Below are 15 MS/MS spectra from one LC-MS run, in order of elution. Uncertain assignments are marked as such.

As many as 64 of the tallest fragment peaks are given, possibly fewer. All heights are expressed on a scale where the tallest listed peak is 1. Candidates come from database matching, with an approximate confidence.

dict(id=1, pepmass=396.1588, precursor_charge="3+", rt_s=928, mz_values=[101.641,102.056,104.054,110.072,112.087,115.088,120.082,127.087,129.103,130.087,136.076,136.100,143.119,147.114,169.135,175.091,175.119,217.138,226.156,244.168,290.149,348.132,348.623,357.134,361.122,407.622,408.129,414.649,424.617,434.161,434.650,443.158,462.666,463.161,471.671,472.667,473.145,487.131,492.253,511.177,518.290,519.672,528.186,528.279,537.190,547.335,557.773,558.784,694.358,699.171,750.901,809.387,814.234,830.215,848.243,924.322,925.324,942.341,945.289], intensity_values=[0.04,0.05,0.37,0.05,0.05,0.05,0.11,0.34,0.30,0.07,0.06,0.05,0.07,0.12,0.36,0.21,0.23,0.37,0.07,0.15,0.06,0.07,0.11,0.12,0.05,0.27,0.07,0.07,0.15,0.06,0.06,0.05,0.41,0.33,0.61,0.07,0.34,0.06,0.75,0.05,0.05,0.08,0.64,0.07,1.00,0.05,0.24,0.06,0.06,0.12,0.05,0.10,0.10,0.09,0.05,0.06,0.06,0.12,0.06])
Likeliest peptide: IMGGDAMDNPK + a calcium ion in place of two protons (+37.947 Da) (site open)
Confidence: fairly high
Alternatives: nothing close
Peak annotations:
104.054: immonium M
129.103: y1-H2O
130.087: y1-NH3
147.114: y1
217.138: a2
226.156: y2-H2O
244.168: y2
348.132: y6-H2O++
348.623: y6-NH3++
357.134: y6++
361.122: MGGD internal
414.649: y7++
434.650: y8-NH3++
443.158: y8++
462.666: y9-H2O++
463.161: y9-NH3++
471.671: y9++
511.177: y4
528.186: y10-H2O++
537.190: y10++
924.322: y9-H2O
925.324: y9-H2O 13C
942.341: y9

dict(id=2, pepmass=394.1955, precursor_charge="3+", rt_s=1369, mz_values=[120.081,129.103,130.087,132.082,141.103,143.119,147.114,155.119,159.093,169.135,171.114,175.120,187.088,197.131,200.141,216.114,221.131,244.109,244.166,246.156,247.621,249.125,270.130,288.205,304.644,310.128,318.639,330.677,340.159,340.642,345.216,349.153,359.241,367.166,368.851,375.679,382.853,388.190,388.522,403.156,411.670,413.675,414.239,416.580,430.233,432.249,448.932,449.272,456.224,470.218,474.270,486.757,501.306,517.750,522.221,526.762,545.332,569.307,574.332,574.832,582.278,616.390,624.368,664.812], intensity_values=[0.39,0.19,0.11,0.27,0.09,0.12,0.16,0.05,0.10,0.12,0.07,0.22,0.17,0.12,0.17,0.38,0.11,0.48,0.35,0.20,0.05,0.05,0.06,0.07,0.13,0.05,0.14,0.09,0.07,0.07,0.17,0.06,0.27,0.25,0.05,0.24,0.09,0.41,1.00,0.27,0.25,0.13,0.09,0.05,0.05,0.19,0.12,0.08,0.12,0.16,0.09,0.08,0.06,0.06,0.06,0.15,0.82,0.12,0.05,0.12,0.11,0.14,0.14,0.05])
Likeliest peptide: QLLENADLAR, carrying a calcium ion in place of two protons (+37.947 Da) at an undetermined site
Confidence: fairly high
Alternatives: nothing close
Peak annotations:
175.120: y1
246.156: y2
359.241: y3
388.190: precursor-H2O+++
388.522: precursor-NH3+++
413.675: y7++
470.218: y8++
474.270: y4
517.750: y9-H2O++
522.221: b4
526.762: y9++

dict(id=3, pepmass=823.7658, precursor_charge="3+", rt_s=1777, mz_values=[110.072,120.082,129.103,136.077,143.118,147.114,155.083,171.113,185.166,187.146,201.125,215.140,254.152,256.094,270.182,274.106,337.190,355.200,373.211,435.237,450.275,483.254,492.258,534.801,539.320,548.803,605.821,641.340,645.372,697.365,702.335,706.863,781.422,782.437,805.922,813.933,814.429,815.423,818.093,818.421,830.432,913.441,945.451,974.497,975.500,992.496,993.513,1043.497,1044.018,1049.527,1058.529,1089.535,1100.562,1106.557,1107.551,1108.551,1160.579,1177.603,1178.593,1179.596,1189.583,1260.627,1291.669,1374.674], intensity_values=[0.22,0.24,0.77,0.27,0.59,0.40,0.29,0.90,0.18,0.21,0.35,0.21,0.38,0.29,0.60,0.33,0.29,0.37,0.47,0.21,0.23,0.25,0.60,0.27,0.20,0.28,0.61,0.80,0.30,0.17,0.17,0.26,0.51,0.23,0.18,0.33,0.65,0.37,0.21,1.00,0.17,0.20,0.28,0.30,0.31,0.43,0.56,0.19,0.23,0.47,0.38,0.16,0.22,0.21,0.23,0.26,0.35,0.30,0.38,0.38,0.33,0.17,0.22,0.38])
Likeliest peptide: unknown

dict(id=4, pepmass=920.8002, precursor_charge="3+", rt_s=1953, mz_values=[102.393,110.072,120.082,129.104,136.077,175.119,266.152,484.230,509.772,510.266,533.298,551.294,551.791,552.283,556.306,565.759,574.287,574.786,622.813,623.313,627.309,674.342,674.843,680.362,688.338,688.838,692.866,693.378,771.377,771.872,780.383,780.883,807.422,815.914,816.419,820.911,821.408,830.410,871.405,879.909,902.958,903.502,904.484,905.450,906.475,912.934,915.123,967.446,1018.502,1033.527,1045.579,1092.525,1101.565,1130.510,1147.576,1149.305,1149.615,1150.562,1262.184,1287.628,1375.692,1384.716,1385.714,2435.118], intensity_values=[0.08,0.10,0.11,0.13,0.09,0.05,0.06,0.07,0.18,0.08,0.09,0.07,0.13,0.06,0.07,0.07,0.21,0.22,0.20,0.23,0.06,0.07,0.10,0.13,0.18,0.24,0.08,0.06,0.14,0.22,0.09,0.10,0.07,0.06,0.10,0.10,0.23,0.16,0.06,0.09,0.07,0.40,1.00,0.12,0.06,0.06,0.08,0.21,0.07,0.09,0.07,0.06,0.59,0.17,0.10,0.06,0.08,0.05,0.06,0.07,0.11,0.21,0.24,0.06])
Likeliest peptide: VYHRPLHDEPMPSVPVLEEVMER as its M+1 isotope
Confidence: fairly high
Alternatives: nothing close
PTMs: none
Peak annotations:
110.072: immonium H
136.077: immonium Y
175.119: y1
509.772: b8++
551.294: y9++
551.791: y9++ 13C
556.306: b4
574.287: b9++
574.786: b9++ 13C
622.813: b10++
623.313: b10++ 13C
688.338: b11++
688.838: b11++ 13C
692.866: y12++
771.377: b13-H2O++
771.872: b13-NH3++
780.383: b13++
780.883: b13++ 13C
820.911: b14-H2O++
821.408: b14-NH3++
903.502: b7
905.450: y7
1018.502: b8
1101.565: y9
1147.576: b9
1375.692: b11
1384.716: y12
1385.714: y12 13C

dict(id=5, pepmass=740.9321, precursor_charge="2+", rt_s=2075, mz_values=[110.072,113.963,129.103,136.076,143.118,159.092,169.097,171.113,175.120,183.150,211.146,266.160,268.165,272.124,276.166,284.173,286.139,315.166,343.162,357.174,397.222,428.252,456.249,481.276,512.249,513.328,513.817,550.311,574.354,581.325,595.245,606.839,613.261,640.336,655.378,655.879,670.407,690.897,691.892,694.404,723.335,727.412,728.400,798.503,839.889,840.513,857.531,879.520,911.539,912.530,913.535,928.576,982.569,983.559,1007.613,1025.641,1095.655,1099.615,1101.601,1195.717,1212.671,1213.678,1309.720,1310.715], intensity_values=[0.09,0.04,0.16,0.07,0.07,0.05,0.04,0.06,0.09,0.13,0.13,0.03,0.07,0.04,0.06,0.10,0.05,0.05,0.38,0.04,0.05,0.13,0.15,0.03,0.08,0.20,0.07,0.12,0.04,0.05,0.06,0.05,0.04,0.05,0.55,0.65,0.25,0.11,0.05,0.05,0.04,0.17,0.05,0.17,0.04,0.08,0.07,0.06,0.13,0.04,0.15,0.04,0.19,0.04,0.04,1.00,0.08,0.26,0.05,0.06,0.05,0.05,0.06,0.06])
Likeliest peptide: VAPLWDKPWLVR as its M+1 isotope
Confidence: high
Alternatives: nothing close
PTMs: none
Peak annotations:
143.118: a2
159.092: immonium W
171.113: b2
175.120: y1
268.165: b3
397.222: b7-NH3++
512.249: PLWD internal
550.311: y8++
606.839: y9++
655.378: y10++
655.879: y10++ 13C
670.407: y5
690.897: y11++
798.503: y6
913.535: y7
1099.615: y8
1212.671: y9
1213.678: y9 13C
1309.720: y10
1310.715: y10 13C

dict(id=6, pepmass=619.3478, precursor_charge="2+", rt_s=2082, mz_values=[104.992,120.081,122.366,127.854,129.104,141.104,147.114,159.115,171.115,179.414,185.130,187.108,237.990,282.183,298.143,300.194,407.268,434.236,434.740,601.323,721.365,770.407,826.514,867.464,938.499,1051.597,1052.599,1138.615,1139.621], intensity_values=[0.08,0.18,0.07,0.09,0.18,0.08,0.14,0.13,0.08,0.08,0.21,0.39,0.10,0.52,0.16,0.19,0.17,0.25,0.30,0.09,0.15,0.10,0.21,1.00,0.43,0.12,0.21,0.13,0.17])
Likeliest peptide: VSIAPEAYFLK
Confidence: high
Alternatives: nothing close
PTMs: none
Peak annotations:
120.081: immonium F
129.104: y1-H2O
147.114: y1
159.115: a2
185.130: IA internal
187.108: b2
282.183: b3-H2O
298.143: APE internal
300.194: b3
407.268: y3
434.236: y7++
770.407: y6
867.464: y7
938.499: y8
1051.597: y9
1138.615: y10
1139.621: y10 13C

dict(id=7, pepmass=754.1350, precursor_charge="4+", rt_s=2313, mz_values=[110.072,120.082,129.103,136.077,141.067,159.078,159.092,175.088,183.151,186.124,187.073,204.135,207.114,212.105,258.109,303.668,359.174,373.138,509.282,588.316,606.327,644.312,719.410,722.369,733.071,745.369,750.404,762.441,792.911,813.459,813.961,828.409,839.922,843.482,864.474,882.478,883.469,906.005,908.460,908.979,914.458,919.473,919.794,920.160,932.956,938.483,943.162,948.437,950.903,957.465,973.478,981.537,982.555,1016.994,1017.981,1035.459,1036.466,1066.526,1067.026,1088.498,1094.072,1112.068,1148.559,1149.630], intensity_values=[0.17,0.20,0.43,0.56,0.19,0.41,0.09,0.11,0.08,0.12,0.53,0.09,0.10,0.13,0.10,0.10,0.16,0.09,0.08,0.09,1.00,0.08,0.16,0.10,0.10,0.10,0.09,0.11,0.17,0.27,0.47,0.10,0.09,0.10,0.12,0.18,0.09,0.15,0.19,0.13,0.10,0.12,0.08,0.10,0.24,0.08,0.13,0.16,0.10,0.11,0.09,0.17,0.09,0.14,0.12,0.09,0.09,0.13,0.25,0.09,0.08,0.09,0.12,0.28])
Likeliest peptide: GEADVDKLEW[Oxidation]GALNVHNPAVYLPSFAGK
Confidence: very low
Alternatives: nothing close
Peak annotations:
110.072: immonium H
120.082: immonium F
129.103: y1-H2O
136.077: immonium Y
159.078: a2
159.092: immonium W
186.124: y2-H2O
187.073: b2
204.135: y2
212.105: NP internal
258.109: b3
303.668: y6++
373.138: b4
588.316: y6-H2O
606.327: y6
719.410: y7
750.404: y14++
828.409: b8
864.474: y8-H2O
882.478: y8
919.473: y25+++
932.956: b17++
943.162: y26+++
957.465: b9
981.537: y9
1016.994: b19++
1066.526: b20++
1067.026: b20++ 13C
1149.630: y11

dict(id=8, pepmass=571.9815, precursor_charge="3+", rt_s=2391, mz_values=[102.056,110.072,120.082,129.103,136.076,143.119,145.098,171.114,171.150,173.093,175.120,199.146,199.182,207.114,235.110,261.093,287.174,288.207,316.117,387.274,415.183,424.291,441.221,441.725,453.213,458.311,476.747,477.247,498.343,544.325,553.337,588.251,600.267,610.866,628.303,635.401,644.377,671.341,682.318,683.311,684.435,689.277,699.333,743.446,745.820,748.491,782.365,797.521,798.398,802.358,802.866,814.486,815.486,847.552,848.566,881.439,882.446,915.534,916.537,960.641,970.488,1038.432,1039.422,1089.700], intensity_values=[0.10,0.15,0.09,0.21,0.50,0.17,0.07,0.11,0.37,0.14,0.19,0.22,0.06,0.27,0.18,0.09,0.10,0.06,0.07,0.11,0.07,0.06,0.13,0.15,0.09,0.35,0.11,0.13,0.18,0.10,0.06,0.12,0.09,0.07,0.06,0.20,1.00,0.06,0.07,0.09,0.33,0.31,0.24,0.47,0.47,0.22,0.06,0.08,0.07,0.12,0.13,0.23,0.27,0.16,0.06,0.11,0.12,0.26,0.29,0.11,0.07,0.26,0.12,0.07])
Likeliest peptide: VVGQDEAVTAVADAVLR as its M+1 isotope
Confidence: high
Alternatives: nothing close
PTMs: none
Peak annotations:
102.056: immonium E
171.150: a2
175.120: y1
199.146: b2
287.174: y5++
288.207: y2
316.117: DEA internal
387.274: y3
415.183: DEAV internal
458.311: y4
628.303: b6
644.377: y6
671.341: a7
682.318: b7-NH3
699.333: b7
743.446: y7
798.398: b8
814.486: y8
815.486: y8 13C
881.439: b9-H2O
882.446: b9-H2O 13C
915.534: y9
916.537: y9 13C
970.488: b10

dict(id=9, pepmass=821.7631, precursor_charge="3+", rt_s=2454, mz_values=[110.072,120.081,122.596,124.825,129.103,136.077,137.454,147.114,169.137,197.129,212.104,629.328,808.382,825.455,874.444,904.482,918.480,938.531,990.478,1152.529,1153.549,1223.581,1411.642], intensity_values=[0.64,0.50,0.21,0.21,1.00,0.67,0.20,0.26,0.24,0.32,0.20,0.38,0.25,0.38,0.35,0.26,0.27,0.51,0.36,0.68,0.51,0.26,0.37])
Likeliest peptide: GKDQTVPVILSTAYDSFQHDLK as its M+1 isotope
Confidence: fairly high
Alternatives: nothing close
PTMs: none
Peak annotations:
110.072: immonium H
120.081: immonium F
129.103: y1-H2O
136.077: immonium Y
147.114: y1
197.129: VP internal
629.328: b6
825.455: b8
874.444: y7
938.531: b9
1152.529: y9
1223.581: y10
1411.642: y12

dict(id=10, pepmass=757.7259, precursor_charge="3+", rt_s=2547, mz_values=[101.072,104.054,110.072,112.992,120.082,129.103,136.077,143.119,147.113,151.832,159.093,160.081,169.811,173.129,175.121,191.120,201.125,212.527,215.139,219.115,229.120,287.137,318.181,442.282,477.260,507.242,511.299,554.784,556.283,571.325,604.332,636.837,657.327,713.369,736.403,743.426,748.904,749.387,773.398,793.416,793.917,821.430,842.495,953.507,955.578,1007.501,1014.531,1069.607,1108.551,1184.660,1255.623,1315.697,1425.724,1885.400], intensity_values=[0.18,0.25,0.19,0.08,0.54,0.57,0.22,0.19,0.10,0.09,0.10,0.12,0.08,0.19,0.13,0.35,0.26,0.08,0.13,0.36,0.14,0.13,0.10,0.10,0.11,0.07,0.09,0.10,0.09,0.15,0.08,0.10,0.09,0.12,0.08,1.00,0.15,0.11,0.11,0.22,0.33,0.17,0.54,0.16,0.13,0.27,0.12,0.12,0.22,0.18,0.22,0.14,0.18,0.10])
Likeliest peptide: AFVETGQLGIFTN[Deamidated]AYFLGGHK
Confidence: fairly high
Alternatives: nothing close
PTMs: deamidation on N13
Peak annotations:
101.072: immonium Q
110.072: immonium H
120.082: immonium F
129.103: y1-H2O
136.077: immonium Y
147.113: y1
191.120: a2
219.115: b2
287.137: TGQ internal
318.181: b3
511.299: y5
554.784: y10++
713.369: y13++
821.430: y7
1007.501: y9
1108.551: y10
1255.623: y11
1425.724: y13

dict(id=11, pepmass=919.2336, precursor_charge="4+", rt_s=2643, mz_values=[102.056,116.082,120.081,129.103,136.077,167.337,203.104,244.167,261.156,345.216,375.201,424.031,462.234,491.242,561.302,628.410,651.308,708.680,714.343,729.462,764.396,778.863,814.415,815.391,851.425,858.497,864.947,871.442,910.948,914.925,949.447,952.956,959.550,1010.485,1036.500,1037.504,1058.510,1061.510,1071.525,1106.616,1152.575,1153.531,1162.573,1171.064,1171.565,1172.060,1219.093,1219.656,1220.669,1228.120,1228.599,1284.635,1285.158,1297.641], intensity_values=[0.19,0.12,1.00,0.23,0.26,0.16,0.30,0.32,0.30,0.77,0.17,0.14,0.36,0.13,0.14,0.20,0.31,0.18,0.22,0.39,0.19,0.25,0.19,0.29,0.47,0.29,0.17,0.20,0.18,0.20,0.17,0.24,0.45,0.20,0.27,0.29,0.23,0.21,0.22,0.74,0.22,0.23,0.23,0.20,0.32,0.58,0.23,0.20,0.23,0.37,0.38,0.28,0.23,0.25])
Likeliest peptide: TTPEGSIKPFEGKPEP[Oxidation]GDLESELLFTETALVTPK
Confidence: very low
Alternatives: nothing close
Peak annotations:
102.056: immonium E
120.081: immonium F
129.103: y1-H2O
203.104: b2
244.167: y2
345.216: y3
628.410: y6
729.462: y7
858.497: y8
959.550: y9
1106.616: y10
1162.573: b22-H2O++
1171.565: b22++
1172.060: b22++ 13C
1219.093: b23-H2O++
1228.120: b23++
1284.635: b24++

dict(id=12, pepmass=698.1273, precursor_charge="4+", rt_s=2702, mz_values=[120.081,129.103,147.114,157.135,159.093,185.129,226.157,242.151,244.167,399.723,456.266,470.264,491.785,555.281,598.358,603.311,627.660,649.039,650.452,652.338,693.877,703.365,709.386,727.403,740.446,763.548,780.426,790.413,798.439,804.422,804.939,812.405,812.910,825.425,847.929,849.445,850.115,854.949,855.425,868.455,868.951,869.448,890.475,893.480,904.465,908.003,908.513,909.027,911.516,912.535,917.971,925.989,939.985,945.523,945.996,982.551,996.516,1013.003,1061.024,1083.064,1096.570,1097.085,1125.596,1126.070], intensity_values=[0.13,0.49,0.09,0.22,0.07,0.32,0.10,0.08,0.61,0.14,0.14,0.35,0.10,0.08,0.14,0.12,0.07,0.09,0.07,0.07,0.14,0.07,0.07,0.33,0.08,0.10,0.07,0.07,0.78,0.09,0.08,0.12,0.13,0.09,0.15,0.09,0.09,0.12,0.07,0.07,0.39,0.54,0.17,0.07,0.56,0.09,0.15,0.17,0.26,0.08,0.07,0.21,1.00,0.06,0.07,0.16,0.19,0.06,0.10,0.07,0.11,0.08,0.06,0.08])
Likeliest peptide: IALQNSSSVAGLLLTTEAAIAEKPEPK with a potassium ion in place of a proton (+37.956 Da); the site is not settled
Confidence: low
Alternatives: nothing close
Peak annotations:
129.103: y1-H2O
147.114: y1
157.135: a2
185.129: b2
226.157: y2-H2O
242.151: AGL internal
244.167: y2
399.723: y7++
456.266: y8++
470.264: y4
491.785: y9++
598.358: y5
709.386: y6-H2O
727.403: y6
780.426: y7-H2O
798.439: y7
911.516: y8
1125.596: y22++

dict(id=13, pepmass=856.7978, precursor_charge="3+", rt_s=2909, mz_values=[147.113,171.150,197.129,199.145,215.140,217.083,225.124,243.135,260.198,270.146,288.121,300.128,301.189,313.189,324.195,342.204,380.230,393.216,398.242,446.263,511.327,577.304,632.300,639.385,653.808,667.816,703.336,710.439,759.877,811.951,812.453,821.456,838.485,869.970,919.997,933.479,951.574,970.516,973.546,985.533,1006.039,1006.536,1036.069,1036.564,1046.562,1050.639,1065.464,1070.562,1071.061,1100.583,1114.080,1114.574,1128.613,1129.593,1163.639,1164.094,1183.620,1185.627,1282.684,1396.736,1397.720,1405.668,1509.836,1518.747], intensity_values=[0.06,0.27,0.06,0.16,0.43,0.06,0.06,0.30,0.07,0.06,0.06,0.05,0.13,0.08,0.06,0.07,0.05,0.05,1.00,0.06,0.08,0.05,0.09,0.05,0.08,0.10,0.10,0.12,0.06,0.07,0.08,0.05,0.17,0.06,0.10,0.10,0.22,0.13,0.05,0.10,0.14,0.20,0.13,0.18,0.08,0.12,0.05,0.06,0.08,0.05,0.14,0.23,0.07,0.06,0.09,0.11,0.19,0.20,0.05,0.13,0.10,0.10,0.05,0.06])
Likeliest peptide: VVNGQTGEVLEDAALVLQAQLPPGK with a sodium ion in place of a proton (+21.982 Da); the site is not settled
Confidence: fairly high
Alternatives: nothing close
Peak annotations:
147.113: y1
171.150: a2
199.145: b2
288.121: TGE internal
301.189: y3
313.189: b3
324.195: EVL-H2O internal
342.204: EVL internal
380.230: y4-H2O
398.242: y4
511.327: y5
639.385: y6
821.456: y8-NH3
838.485: y8
951.574: y9
985.533: y19++
1036.069: y20++
1036.564: y20++ 13C
1050.639: y10
1128.613: y22++
1185.627: y23++
1405.668: b14
1518.747: b15

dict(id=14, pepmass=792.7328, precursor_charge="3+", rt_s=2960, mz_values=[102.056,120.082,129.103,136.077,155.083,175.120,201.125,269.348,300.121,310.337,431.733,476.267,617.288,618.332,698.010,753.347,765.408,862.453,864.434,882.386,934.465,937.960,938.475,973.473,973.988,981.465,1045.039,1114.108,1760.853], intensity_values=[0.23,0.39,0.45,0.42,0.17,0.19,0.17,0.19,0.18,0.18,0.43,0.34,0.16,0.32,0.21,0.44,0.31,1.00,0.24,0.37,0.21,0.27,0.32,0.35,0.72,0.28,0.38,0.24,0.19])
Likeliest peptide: DTTIAFVENLPGYAPFAAPGFR with a sodium ion in place of a proton (+21.982 Da) (unlocalised)
Confidence: low
Alternatives: nothing close
Peak annotations:
120.082: immonium F
136.077: immonium Y
155.083: PG internal
175.120: y1
300.121: b3-H2O
431.733: y8++
476.267: y4
618.332: y6
765.408: y7
862.453: y8
864.434: y16++
937.960: y17++
973.473: y18++

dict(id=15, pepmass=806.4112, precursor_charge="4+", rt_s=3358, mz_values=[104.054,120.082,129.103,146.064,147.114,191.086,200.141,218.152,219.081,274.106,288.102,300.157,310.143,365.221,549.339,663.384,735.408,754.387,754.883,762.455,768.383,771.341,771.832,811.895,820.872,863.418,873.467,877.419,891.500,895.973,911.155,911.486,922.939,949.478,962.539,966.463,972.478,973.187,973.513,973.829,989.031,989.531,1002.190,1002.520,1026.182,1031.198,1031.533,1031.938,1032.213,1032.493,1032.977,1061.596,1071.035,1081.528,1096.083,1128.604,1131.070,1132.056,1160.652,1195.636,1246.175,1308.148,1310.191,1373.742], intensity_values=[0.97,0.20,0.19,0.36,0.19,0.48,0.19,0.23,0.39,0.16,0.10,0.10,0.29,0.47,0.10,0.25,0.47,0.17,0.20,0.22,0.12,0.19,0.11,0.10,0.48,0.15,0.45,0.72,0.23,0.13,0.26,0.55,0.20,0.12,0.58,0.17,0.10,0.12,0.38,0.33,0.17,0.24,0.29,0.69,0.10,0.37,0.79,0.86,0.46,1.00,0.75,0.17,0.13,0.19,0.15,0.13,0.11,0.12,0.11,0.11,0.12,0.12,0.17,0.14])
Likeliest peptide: MSSGELGATAQNVSVAVLPPDVVAEVNAIFAK + a calcium ion in place of two protons (+37.947 Da) (site open)
Confidence: low
Alternatives: nothing close
Peak annotations:
104.054: immonium M
120.082: immonium F
129.103: y1-H2O
147.114: y1
191.086: a2
200.141: y2-H2O
218.152: y2
219.081: b2
274.106: SGE internal
288.102: b3-H2O
300.157: GEL internal
365.221: y3
549.339: y5
663.384: y6
754.387: y14++
754.883: y14++ 13C
762.455: y7
891.500: y8
895.973: y17++
962.539: y9
989.031: y19++
989.531: y19++ 13C
1061.596: y10

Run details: The sample: material: cells; genotype: wild type; treatment: electron donor: methanol; dose: 20 mM; medium: sulfate basal medium with cobalt and vitamin B12; time: mid-exponential phase. Enzymatic digestion was performed using trypsin. The instrument was Orbitrap Exploris 480, and the fragmentation method was HCD.